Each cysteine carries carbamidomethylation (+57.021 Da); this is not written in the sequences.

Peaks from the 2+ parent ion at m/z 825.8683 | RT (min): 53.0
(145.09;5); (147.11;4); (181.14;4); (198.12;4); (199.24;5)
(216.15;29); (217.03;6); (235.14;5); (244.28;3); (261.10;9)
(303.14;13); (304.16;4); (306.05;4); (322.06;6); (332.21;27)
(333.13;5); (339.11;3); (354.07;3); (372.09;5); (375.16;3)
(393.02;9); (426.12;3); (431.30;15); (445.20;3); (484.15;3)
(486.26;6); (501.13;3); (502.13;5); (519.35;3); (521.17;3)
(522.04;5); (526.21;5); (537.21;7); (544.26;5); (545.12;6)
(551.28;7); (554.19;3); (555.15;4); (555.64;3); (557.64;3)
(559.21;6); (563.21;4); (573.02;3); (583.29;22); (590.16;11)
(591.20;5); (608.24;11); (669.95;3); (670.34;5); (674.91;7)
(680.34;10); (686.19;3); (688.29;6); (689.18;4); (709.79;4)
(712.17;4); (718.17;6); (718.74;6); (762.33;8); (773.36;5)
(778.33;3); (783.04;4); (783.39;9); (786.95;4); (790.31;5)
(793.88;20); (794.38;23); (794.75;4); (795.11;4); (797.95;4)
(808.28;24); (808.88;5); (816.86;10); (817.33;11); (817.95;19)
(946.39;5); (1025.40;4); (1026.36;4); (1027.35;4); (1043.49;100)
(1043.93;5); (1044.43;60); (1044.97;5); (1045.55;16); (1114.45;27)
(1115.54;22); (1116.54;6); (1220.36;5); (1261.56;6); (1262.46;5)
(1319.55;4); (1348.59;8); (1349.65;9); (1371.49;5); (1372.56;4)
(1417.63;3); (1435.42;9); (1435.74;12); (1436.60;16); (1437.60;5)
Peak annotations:
y1 +K: 147.11
y2 +N: 261.10
y3 +A: 332.21
y4 +V: 431.30
y9: 1043.49
y10 +A: 1114.45
y11 +M(+15.99): 1261.56
y12 +S: 1348.59
y13 +S: 1435.74
b2 +SQ: 216.15
b3 +S: 303.14
b5 +SM(+15.99): 537.21
b6 +A: 608.24
b12: 1319.55
y6-H2O: 670.34
y9-H2O: 1025.40
y13-H2O: 1417.63
b2-H2O: 198.12
b4-H2O: 372.09
b6-H2O: 590.16
p-H2O^2: 816.86
y10 isotope: 1115.54
y11 isotope: 1262.46
Peptide: SQSSM(+15.99)APEEEQVANK
ID confidence: 99%
Molecular formula: C65H107N19O29S
Monoisotopic mass: 1649.7203 Da
Precursor mass error: +1.1 ppm
Share of listed intensity explained: 39%
Protein: SWI/SNF-related matrix-associated actin-dependent regulator of chromatin subfamily E member 1 (Smarce1, O54941)
Protein positions: 314-328
Protein's organism: Mus musculus
Measured neutral mass: 1649.722 Da
Residues the ladder does not order: S1-Q2, P7-Q11

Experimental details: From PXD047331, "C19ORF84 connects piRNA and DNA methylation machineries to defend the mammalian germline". In terms of species, the sample is from Mus musculus. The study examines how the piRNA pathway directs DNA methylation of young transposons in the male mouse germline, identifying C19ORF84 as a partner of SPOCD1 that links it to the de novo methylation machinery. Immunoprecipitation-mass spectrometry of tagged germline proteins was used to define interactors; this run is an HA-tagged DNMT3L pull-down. Cleaved with trypsin. Instrument: Orbitrap Fusion Lumos; fragmentation: HCD. Fragment tolerance: 0.5 m/z.